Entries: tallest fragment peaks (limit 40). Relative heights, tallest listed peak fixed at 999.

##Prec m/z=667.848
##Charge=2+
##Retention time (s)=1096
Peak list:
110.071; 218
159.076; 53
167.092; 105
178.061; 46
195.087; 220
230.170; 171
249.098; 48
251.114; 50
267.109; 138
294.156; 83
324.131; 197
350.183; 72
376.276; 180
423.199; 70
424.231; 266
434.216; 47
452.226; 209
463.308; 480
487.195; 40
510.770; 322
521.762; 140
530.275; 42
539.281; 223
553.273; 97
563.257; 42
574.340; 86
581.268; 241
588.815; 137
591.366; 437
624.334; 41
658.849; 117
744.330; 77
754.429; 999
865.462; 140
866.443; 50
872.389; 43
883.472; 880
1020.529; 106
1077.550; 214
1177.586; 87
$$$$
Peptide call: SAVGHEYQSK(+229.16), probability 0.99
Modified residues: a TMT 6/10/11-plex tag on K10 | Molecular formula: C55[13C]4H92N15[15N]O19 | Theoretical neutral mass: 1333.6829 Da | Bond coverage: 9 of 9 | Species: Homo sapiens | Order taken from the database: none
Peak annotations:
imm. H: 110.071
b2: 159.076
int. GH-CO: 167.092
int. GH: 195.087
cleaved tag: 230.170
int. HE-H2O: 249.098
int. HE: 267.109
int. VGH: 294.156
int. GHE: 324.131
y1: 376.276
int. VGHE: 423.199
a5: 424.231
b5-H2O: 434.216
b5: 452.226
y2: 463.308
int. GHEY: 487.195
y6 2+: 510.770
y7-H2O 2+: 530.275
y7 2+: 539.281
a6: 553.273
b6-H2O: 563.257
y3-NH3: 574.340
b6: 581.268
y8 2+: 588.815
y3: 591.366
y9 2+: 624.334
p-H2O 2+: 658.849
b7: 744.330
y4: 754.429
y5-H2O: 865.462
y5-NH3: 866.443
b8: 872.389
y5: 883.472
y6: 1020.529
y7: 1077.550

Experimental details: Sample organism: Homo sapiens. The sample: material: cultured cells. Proteins were subjected to digestion with trypsin. Instrument and fragmentation method: Orbitrap Fusion Lumos, HCD.